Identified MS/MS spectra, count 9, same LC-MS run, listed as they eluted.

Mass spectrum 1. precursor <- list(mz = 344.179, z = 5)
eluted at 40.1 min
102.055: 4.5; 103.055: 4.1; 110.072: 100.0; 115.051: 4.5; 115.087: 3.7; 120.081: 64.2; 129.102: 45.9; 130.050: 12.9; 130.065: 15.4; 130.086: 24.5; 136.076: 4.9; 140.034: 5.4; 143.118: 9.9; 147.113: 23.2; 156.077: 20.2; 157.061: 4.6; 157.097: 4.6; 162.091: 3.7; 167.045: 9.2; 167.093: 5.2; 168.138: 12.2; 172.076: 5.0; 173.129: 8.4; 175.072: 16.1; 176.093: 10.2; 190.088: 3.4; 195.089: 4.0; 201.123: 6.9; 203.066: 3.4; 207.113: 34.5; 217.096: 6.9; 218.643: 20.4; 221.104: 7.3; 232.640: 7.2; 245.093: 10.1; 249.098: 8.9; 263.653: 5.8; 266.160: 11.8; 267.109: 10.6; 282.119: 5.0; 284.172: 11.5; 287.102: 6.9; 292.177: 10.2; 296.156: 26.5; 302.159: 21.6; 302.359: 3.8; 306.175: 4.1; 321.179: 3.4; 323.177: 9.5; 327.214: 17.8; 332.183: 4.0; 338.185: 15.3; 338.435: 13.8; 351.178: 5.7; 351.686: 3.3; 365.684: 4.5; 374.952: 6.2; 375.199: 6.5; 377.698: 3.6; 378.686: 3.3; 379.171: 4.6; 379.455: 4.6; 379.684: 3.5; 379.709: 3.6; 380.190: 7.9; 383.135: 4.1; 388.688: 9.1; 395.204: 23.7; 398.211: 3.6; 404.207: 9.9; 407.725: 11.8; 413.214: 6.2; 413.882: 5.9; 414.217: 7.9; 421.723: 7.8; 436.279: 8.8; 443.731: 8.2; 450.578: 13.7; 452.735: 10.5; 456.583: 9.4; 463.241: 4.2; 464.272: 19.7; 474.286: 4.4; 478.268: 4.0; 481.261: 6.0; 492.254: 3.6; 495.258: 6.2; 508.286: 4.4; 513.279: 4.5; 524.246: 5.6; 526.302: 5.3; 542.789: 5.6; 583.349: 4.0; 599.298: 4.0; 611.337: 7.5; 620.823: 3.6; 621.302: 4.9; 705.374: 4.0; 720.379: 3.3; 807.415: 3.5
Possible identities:
1. DSFGIRHPSGHLEHK - 99%
Marked peaks: 102.055 is E immonium, 110.072 is H immonium, 120.081 is F immonium, 129.102 is y1-H2O, 130.086 is y1-NH3, 147.113 is y1, 167.093 is GH-CO internal, 175.072 is a2, 195.089 is GH internal, 203.066 is b2, 207.113 is y3++, 249.098 is EH-H2O internal, 263.653 is y4++, 266.160 is y2-H2O, 267.109 is EH internal, 282.119 is SGH internal, 284.172 is y2, 302.159 is y8+++, 323.177 is y5-H2O++, 327.214 is GIR internal, 332.183 is y5++, 351.686 is y6-H2O++, 379.171 is HPSG internal, 380.190 is HLE internal, 395.204 is y3-H2O, 404.207 is y7++, 413.214 is y3, 443.731 is y8-H2O++, 452.735 is y8++, 456.583 is y12+++, 464.272 is GIRH internal, 474.286 is FGIR internal, 492.254 is PSGHL internal, 508.286 is y4-H2O, 526.302 is y4, 621.302 is PSGHLE internal, 720.379 is y6, 807.415 is y7

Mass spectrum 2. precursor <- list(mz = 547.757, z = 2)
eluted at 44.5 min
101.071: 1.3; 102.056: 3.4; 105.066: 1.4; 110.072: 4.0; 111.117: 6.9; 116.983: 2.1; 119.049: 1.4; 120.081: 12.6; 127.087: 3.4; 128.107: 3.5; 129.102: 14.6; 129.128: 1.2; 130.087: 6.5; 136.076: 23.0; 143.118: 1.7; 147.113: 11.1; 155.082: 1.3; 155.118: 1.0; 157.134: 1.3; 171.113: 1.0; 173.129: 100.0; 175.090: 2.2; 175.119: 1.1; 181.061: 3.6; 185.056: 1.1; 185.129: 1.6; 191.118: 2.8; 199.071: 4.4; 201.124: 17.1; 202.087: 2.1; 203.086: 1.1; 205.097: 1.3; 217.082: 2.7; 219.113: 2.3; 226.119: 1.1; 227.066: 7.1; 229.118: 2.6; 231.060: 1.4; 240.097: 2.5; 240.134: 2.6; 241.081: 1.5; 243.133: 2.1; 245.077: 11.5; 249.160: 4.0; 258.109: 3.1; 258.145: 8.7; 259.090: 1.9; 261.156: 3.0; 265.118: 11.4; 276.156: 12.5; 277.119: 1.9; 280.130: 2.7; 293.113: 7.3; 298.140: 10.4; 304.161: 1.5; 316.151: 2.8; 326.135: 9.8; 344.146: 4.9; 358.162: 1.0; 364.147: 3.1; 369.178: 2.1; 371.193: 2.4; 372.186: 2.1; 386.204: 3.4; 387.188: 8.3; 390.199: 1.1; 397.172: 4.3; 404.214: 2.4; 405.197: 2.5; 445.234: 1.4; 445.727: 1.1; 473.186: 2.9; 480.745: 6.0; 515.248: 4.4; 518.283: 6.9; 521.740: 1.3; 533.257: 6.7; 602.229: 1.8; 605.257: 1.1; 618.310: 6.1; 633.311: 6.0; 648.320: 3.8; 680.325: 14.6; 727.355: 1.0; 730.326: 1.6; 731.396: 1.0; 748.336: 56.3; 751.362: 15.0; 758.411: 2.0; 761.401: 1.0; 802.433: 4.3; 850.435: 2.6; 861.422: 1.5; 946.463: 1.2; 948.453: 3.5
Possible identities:
1. EN(+0.98)VAFEQEK - 99%
Marked peaks: 101.071 is Q immonium, 102.056 is a1, 120.081 is F immonium, 129.102 is y1-H2O, 130.087 is y1-NH3, 147.113 is y1, 217.082 is a2, 227.066 is b2-H2O, 245.077 is b2, 258.145 is y2-H2O, 276.156 is y2, 316.151 is a3, 326.135 is b3-H2O, 344.146 is b3, 386.204 is y3-H2O, 387.188 is y3-NH3, 397.172 is b4-H2O, 404.214 is y3, 515.248 is y4-H2O, 533.257 is y4, 680.325 is y5, 751.362 is y6, 850.435 is y7

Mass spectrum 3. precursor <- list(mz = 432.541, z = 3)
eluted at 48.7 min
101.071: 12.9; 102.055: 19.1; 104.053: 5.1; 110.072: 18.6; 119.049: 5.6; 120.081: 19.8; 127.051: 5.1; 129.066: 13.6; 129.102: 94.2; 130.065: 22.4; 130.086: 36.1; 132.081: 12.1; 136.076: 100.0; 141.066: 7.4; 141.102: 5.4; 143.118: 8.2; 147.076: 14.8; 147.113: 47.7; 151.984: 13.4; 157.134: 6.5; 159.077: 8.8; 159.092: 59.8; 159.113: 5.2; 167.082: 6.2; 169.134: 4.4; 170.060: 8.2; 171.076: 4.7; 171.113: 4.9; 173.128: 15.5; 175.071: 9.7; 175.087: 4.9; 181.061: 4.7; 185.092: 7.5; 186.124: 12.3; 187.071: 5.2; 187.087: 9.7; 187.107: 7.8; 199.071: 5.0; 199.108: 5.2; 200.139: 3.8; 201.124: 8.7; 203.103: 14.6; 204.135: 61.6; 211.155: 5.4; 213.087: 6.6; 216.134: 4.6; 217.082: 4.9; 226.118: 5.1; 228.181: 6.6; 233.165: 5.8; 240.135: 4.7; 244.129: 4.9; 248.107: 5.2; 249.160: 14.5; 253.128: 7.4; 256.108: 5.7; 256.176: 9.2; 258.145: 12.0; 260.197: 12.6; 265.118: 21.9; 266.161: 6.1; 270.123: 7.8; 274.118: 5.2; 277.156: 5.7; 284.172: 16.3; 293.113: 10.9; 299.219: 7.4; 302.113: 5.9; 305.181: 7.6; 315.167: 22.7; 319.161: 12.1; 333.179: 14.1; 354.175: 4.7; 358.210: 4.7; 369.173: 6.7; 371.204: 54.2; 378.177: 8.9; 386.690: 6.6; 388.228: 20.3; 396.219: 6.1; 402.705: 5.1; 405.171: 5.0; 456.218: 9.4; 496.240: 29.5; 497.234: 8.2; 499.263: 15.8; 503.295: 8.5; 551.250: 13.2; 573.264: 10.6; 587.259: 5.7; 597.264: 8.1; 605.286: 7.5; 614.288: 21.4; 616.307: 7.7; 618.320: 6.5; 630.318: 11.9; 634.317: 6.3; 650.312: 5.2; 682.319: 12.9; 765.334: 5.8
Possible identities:
1. RVDQN(+0.98)WYEGK - 98%
Marked peaks: 101.071 is Q immonium, 102.055 is E immonium, 120.081 is b2-NH3++, 129.102 is y1-H2O, 130.086 is y1-NH3, 136.076 is Y immonium, 147.113 is y1, 159.077 is EG-CO internal, 159.092 is W immonium, 186.124 is y2-H2O, 187.071 is EG internal, 187.107 is y2-NH3, 204.135 is y2, 228.181 is a2, 256.176 is b2, 265.118 is YE-CO internal, 274.118 is N(+0.98)W-CO internal, 293.113 is YE internal, 302.113 is N(+0.98)W internal, 315.167 is y3-H2O, 333.179 is y3, 354.175 is b3-NH3, 371.204 is b3, 496.240 is y4, 499.263 is b4, 597.264 is b5-NH3, 614.288 is b5, 682.319 is y5

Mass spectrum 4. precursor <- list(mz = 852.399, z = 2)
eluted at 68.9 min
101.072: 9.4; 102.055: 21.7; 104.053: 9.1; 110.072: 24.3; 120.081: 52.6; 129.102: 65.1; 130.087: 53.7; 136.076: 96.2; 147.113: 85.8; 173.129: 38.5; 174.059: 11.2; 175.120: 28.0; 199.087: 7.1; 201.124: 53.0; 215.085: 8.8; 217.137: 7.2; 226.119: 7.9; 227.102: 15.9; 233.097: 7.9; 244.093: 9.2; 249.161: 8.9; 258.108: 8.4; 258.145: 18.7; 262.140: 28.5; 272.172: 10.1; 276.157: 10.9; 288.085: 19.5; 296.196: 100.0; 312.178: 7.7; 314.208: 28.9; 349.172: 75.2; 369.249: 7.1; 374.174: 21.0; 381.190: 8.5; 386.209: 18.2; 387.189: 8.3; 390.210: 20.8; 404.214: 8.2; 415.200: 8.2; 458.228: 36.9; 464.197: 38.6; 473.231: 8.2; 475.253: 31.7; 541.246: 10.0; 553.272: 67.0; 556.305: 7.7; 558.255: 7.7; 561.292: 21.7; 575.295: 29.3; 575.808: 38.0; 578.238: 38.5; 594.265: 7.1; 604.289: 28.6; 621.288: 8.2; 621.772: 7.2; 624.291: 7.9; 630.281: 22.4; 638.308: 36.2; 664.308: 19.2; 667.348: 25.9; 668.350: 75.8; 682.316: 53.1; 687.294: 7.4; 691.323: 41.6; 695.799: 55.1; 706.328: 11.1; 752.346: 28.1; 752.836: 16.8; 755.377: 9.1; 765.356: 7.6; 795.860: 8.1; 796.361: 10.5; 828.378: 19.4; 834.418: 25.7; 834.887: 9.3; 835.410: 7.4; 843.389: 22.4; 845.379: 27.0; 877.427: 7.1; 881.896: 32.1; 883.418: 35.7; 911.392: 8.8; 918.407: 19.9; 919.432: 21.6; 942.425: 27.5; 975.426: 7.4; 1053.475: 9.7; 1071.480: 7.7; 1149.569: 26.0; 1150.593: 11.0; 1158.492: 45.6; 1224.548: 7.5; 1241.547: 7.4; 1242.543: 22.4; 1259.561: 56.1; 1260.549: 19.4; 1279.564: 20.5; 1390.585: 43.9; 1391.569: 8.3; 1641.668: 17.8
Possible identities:
1. LSIMTSENHLNN(+0.98)SDK - 95%
Marked peaks: 102.055 is E immonium, 104.053 is M immonium, 110.072 is H immonium, 129.102 is y1-H2O, 130.087 is y1-NH3, 147.113 is y1, 173.129 is a2, 201.124 is b2, 215.085 is MT-H2O internal, 233.097 is MT internal, 244.093 is EN internal, 262.140 is y2, 296.196 is b3-H2O, 314.208 is b3, 349.172 is y3, 464.197 is y4, 578.238 is y5, 621.772 is y11-NH3++, 630.281 is y11++, 687.294 is y12-NH3++, 691.323 is y6, 695.799 is y12++, 752.346 is y13++, 795.860 is y14++, 796.361 is y14++ iso1, 828.378 is y7, 843.389 is precursor-H2O++, 942.425 is y8, 1053.475 is y9-H2O, 1071.480 is y9, 1158.492 is y10, 1241.547 is y11-H2O, 1242.543 is y11-NH3, 1259.561 is y11, 1390.585 is y12

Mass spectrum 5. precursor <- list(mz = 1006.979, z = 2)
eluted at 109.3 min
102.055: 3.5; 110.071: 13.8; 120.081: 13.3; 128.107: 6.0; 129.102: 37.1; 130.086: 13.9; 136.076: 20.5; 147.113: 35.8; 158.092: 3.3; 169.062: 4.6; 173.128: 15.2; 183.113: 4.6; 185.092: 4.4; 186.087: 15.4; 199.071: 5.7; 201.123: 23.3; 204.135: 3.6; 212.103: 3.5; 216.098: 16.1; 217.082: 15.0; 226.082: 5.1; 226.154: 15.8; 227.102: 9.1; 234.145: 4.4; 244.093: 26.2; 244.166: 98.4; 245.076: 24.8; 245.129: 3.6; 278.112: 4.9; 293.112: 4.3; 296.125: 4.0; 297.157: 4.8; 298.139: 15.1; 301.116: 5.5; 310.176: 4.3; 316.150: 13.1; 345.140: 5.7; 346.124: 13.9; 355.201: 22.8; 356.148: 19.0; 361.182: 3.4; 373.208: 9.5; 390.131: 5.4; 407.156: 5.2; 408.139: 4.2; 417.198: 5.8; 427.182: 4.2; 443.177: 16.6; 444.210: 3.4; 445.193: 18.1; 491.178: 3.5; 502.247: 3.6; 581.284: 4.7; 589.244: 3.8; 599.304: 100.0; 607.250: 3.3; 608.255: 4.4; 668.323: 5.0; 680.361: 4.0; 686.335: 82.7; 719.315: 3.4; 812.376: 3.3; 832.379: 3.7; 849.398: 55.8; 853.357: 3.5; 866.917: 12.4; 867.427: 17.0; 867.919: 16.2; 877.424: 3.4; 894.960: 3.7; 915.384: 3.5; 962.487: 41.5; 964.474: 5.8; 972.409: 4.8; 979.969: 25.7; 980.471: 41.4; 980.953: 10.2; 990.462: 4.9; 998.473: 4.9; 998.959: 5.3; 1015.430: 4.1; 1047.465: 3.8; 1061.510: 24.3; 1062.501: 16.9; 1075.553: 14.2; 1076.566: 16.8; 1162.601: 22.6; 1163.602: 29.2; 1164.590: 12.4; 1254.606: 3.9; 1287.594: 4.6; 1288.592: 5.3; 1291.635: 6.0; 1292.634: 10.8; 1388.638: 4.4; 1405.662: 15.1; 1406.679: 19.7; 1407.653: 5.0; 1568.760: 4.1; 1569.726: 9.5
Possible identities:
1. VTN(+0.98)EYNESLLYSPEEPK - 90%
Marked peaks: 102.055 is E immonium, 129.102 is y1-H2O, 130.086 is y1-NH3, 136.076 is Y immonium, 147.113 is y1, 173.128 is a2, 183.113 is b2-H2O, 185.092 is SP internal, 199.071 is TN(+0.98)-H2O internal, 201.123 is b2, 216.098 is NE-CO internal, 217.082 is TN(+0.98) internal, 226.082 is NE-H2O internal, 226.154 is y2-H2O, 227.102 is PE internal, 244.093 is NE internal, 244.166 is y2, 245.076 is N(+0.98)E internal, 278.112 is YN internal, 293.112 is EY internal, 298.139 is b3-H2O, 316.150 is b3, 346.124 is TN(+0.98)E internal, 355.201 is y3-H2O, 356.148 is PEE internal, 373.208 is y3, 390.131 is N(+0.98)EY-H2O internal, 407.156 is EYN internal, 408.139 is N(+0.98)EY internal, 417.198 is a4, 427.182 is b4-H2O, 443.177 is SPEE internal, 444.210 is NESL internal, 445.193 is b4, 502.247 is y4, 599.304 is y5, 608.255 is b5, 668.323 is y6-H2O, 686.335 is y6, 832.379 is y7-NH3, 849.398 is y7, 962.487 is y8, 1162.601 is y10, 1163.602 is y10 iso1, 1291.635 is y11, 1568.760 is y13

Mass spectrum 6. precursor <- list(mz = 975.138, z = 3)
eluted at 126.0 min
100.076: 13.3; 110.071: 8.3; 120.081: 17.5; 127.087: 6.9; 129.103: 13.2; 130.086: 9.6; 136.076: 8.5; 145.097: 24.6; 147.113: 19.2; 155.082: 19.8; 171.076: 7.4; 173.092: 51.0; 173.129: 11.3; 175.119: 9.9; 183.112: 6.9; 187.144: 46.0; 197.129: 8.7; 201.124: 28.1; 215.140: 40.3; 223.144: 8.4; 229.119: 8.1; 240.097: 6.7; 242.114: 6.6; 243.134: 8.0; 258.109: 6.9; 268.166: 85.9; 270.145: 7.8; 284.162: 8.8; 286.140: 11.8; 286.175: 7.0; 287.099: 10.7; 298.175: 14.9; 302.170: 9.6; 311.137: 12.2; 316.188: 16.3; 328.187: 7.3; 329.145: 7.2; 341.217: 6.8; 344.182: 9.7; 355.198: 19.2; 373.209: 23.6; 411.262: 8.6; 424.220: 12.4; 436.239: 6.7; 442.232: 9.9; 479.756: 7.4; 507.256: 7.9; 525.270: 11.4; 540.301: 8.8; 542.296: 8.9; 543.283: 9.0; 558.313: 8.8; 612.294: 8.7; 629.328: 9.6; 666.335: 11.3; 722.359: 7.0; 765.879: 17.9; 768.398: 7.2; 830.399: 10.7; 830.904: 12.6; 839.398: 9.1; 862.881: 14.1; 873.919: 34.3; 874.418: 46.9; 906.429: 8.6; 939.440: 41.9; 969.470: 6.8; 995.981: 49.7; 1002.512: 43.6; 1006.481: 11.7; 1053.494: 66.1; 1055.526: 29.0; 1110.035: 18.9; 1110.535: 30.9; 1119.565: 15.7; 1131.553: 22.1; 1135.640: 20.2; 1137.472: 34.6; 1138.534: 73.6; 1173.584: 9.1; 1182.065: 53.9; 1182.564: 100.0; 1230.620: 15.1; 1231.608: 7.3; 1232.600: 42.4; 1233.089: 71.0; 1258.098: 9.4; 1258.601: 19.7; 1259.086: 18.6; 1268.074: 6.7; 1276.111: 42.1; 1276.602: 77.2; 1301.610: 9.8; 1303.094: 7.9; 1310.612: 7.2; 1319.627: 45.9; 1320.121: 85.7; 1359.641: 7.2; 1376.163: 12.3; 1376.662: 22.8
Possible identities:
1. ATLSSTSGLDLMSESGEGEISPQREVSR - 99%
Marked peaks: 145.097 is a2, 155.082 is b2-H2O, 173.092 is b2, 175.119 is y1, 268.166 is b3-H2O, 284.162 is TLS-H2O internal, 286.140 is GLD internal, 286.175 is b3, 298.175 is ISP internal, 302.170 is TLS internal, 355.198 is b4-H2O, 373.209 is b4, 436.239 is y7++, 442.232 is b5-H2O, 479.756 is y8++, 543.283 is b6-H2O, 629.328 is y11++, 722.359 is y13++, 765.879 is y14++, 830.399 is y15++, 830.904 is y15++ iso1, 873.919 is y16++, 874.418 is y16++ iso1, 939.440 is y17++, 969.470 is precursor-NH3+++, 995.981 is y18++, 1053.494 is y19++, 1110.035 is y20++, 1110.535 is y20++ iso1, 1138.534 is y21++, 1182.065 is y22++, 1182.564 is y22++ iso1, 1232.600 is y23++, 1276.111 is y24++, 1276.602 is y24++ iso1, 1310.612 is y25-H2O++, 1319.627 is y25++, 1320.121 is y25++ iso1, 1376.163 is y26++, 1376.662 is y26++ iso1

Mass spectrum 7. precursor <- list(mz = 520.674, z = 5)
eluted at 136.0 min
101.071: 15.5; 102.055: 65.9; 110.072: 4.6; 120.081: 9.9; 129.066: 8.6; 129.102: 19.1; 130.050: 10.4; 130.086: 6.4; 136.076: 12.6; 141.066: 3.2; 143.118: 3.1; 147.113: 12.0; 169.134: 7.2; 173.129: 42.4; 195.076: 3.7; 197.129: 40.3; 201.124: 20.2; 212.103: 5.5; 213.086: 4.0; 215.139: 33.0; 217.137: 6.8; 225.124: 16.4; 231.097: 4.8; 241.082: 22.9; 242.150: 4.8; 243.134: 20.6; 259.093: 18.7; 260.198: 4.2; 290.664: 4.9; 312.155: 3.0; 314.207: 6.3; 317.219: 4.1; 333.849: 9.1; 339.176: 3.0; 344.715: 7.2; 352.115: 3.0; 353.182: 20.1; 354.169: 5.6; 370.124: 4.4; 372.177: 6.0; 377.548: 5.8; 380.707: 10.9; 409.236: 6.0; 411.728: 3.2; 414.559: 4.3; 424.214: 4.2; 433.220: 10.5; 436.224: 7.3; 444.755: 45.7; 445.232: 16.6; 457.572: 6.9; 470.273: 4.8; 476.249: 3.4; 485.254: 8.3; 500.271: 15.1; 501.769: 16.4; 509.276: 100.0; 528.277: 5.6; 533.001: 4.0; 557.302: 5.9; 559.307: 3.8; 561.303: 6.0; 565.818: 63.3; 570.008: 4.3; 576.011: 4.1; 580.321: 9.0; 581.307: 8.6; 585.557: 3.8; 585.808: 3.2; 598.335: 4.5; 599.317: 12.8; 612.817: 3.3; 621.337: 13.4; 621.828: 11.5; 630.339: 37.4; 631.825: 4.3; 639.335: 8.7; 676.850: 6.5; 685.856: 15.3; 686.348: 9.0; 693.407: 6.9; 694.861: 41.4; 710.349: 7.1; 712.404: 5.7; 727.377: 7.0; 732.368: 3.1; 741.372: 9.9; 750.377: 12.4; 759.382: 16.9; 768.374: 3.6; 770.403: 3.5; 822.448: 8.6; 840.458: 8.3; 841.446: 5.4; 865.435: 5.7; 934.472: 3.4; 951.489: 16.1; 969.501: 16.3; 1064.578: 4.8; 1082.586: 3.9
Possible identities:
1. ELQARIEELEEEIEAERASRAK - 99%
Marked peaks: 101.071 is Q immonium, 102.055 is a1, 129.102 is y1-H2O, 130.086 is y1-NH3, 147.113 is y1, 201.124 is y2-NH3, 215.139 is a2, 225.124 is b2-H2O, 231.097 is EE-CO internal, 241.082 is EE-H2O internal, 242.150 is LQ internal, 243.134 is b2, 259.093 is EE internal, 290.664 is b5-H2O++, 344.715 is y6++, 353.182 is b3-H2O, 354.169 is b3-NH3, 372.177 is IEE internal, 377.548 is y10+++, 409.236 is y7++, 411.728 is b7-H2O++, 444.755 is y8++, 470.273 is ARIE internal, 476.249 is b8-H2O++, 485.254 is b8++, 500.271 is y9-H2O++, 509.276 is y9++, 528.277 is RIEE internal, 557.302 is y10-NH3++, 565.818 is y10++, 580.321 is b5-H2O, 581.307 is b5-NH3, 598.335 is b5, 621.337 is y11-H2O++, 621.828 is y11-NH3++, 630.339 is y11++, 685.856 is y12-H2O++, 686.348 is y12-NH3++, 693.407 is b6-H2O, 694.861 is y12++, 750.377 is y13-H2O++, 759.382 is y13++, 822.448 is b7-H2O, 840.458 is b7, 951.489 is b8-H2O, 969.501 is b8, 1064.578 is b9-H2O, 1082.586 is b9

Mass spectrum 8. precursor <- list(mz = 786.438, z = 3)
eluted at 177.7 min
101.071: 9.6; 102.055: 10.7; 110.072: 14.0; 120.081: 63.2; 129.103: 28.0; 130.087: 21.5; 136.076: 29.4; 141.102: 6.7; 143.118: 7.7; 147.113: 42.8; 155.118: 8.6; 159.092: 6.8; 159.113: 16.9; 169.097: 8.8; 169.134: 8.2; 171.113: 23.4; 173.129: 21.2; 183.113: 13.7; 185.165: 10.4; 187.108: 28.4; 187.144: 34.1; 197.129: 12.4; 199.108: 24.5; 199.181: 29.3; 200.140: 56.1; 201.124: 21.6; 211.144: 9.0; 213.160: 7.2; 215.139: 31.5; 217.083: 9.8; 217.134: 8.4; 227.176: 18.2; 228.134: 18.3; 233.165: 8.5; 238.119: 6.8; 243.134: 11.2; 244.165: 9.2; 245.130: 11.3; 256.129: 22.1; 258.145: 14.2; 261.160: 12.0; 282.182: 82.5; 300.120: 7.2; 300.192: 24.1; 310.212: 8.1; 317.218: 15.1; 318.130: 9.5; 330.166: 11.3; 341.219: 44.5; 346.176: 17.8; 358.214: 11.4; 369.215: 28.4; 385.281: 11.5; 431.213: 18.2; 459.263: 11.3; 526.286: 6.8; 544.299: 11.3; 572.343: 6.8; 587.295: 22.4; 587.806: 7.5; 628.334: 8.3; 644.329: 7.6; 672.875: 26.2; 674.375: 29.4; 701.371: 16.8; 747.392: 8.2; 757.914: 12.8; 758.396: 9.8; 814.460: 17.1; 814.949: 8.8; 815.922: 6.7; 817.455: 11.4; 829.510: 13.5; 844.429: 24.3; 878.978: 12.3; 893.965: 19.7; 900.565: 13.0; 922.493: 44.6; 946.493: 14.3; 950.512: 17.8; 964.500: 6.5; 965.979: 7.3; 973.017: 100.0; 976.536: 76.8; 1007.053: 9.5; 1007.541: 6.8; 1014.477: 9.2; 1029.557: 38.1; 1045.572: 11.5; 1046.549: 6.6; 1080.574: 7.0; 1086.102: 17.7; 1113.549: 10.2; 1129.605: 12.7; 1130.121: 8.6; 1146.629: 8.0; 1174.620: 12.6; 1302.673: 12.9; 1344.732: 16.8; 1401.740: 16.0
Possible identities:
1. VSLITSELIVQEVETQRN(+0.98)GIK - 95%
Marked peaks: 101.071 is Q immonium, 102.055 is E immonium, 129.103 is y1-H2O, 130.087 is y1-NH3, 147.113 is y1, 159.113 is y3++, 169.097 is b2-H2O, 187.108 is b2, 282.182 is b3-H2O, 300.120 is TSE-H2O internal, 300.192 is b3, 317.218 is y3, 318.130 is TSE internal, 330.166 is SEL internal, 341.219 is IVQ internal, 431.213 is ITSE internal, 587.806 is y10++, 701.371 is y12++, 757.914 is y13++, 814.460 is y14++, 817.455 is y7, 878.978 is y15++, 922.493 is y16++, 946.493 is y8, 964.500 is y17-NH3++, 973.017 is y17++, 1029.557 is y18++, 1045.572 is y9, 1086.102 is y19++, 1174.620 is y10, 1302.673 is y11, 1401.740 is y12

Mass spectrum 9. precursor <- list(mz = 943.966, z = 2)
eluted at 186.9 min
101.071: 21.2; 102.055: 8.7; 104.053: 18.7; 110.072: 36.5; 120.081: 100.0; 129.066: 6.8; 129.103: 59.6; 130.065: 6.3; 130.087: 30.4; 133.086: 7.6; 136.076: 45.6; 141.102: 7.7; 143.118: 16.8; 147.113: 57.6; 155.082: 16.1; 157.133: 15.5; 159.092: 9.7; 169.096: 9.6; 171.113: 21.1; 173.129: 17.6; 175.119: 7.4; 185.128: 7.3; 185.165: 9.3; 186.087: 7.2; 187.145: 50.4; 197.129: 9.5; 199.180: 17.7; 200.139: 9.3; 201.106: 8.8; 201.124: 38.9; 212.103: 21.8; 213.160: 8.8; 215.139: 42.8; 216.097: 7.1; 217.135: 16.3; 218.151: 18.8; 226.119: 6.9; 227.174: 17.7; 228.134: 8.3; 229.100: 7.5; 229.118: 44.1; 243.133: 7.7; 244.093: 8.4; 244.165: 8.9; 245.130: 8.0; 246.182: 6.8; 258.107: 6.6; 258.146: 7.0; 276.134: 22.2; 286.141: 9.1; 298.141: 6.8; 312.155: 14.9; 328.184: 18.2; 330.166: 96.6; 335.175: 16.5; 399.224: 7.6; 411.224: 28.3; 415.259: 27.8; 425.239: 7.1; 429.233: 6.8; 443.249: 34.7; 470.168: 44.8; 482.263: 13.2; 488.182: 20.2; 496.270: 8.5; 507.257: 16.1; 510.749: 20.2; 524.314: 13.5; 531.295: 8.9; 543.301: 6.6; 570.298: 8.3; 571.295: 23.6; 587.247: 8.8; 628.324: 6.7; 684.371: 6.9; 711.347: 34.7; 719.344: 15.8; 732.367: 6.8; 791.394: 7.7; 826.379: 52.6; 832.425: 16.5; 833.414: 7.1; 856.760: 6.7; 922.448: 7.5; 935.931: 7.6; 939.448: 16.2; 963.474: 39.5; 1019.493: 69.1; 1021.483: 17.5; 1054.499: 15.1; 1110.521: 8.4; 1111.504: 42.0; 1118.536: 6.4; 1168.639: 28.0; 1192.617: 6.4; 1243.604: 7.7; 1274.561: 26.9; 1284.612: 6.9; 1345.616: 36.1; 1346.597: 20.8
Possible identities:
1. TIDLVAYGDIN(+0.98)GFSAMAK - 99%
Marked peaks: 104.053 is M immonium, 120.081 is F immonium, 129.103 is y1-H2O, 130.087 is y1-NH3, 136.076 is Y immonium, 143.118 is VA-CO internal, 147.113 is y1, 171.113 is VA internal, 185.165 is LV-CO internal, 187.145 is a2, 197.129 is b2-H2O, 200.139 is y2-H2O, 201.124 is y2-NH3, 213.160 is LV internal, 215.139 is b2, 218.151 is y2, 229.118 is ID internal, 286.141 is GDI internal, 312.155 is b3-H2O, 330.166 is b3, 399.224 is DLVA internal, 425.239 is b4-H2O, 443.249 is b4, 507.257 is y5, 524.314 is b5-H2O, 711.347 is y7, 826.379 is y8, 922.448 is y9-NH3, 939.448 is y9, 1054.499 is y10, 1111.504 is y11, 1274.561 is y12, 1345.616 is y13

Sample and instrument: Sample organism: Homo sapiens. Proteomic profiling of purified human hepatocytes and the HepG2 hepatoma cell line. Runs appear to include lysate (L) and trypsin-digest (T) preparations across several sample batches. Sample conditions: method: Q Exactive, LC-MS/MS. Proteins were proteolysed with trypsin. The method of fragmentation was HCD.